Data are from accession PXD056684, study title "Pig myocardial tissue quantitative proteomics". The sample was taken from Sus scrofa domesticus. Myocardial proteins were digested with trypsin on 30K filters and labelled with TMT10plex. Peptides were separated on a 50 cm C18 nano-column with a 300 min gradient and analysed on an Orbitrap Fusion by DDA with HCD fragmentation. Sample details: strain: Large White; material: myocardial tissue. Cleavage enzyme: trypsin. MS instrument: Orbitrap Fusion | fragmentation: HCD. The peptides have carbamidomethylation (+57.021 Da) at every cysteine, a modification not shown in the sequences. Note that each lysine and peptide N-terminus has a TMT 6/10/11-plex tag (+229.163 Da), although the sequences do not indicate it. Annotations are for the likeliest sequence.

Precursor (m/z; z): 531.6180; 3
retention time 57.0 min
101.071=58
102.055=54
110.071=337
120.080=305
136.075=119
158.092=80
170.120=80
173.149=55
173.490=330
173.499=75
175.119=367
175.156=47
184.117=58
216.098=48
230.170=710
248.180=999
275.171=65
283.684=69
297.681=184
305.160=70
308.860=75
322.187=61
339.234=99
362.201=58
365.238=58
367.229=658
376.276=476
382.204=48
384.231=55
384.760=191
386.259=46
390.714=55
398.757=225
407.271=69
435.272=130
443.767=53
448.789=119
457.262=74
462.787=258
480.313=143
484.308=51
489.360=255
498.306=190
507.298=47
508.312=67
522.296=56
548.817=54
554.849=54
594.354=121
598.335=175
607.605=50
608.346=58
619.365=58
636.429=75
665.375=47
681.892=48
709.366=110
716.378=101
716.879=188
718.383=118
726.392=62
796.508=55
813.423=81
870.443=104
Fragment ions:
230.17: tag ion
367.23: b1
175.12: y1
110.07: immonium H
120.08: immonium F
297.68: b3(2+)
598.34: y4
480.31: b2
435.27: y3
594.35: b3
136.08: immonium Y
709.37: y5-17
870.44: y7
339.23: a1
813.42: y6
158.09: y1-17
305.16: y2-17
726.39: y5
322.19: y2
184.12: b1(2+)
362.20: b4(2+)
101.07: immonium Q
390.71: b5(2+)
102.06: immonium E
382.20: b5-17(2+)
Sequences that fit:
1. HLNEGSQYLFR, 99%
Modified residues: only the fixed ones
Theoretical neutral mass: 1591.8310 Da
Error: +0.7 ppm
Share of listed intensity explained: 46%
Backbone bonds with an ion: 10 of 10